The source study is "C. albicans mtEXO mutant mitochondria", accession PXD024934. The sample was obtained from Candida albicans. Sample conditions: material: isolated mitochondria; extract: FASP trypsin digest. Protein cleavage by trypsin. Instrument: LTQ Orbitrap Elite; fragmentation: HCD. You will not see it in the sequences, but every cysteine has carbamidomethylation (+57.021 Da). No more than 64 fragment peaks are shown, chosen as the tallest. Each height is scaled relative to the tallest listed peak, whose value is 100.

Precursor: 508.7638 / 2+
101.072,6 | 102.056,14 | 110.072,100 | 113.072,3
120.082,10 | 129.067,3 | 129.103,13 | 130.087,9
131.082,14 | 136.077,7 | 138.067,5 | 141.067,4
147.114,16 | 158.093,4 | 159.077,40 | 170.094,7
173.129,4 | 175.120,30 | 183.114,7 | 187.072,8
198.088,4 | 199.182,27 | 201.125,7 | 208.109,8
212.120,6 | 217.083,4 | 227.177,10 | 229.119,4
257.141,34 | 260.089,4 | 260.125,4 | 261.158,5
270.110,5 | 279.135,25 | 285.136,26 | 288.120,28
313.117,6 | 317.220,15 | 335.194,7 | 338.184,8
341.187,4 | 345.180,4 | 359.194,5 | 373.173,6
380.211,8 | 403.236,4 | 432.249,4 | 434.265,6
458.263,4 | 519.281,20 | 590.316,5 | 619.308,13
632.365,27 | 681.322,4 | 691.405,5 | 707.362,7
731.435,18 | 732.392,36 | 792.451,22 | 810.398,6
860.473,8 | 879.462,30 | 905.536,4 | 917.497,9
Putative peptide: HFISELDR
How sure: 0.99
PTMs: none
Calculated monoisotopic mass: 1015.5087 Da
Bonds covered: 5 of 7
Protein match: Hexokinase-2 (HXK2, P83776)
Position in protein: 47-54
Protein's organism: Candida albicans
Precursor neutral mass: 1015.513 Da
Residues whose order the peaks leave open: S4-E5, L6-D7
Matched peaks:
ion	m/z
y1	175.12
y3	403.24
y5	619.31
y6	732.39
y7	879.46
b2	285.14
y1-17	158.09
b3-18	380.21
a2	257.14
imm E	102.06
imm H	110.07
imm F	120.08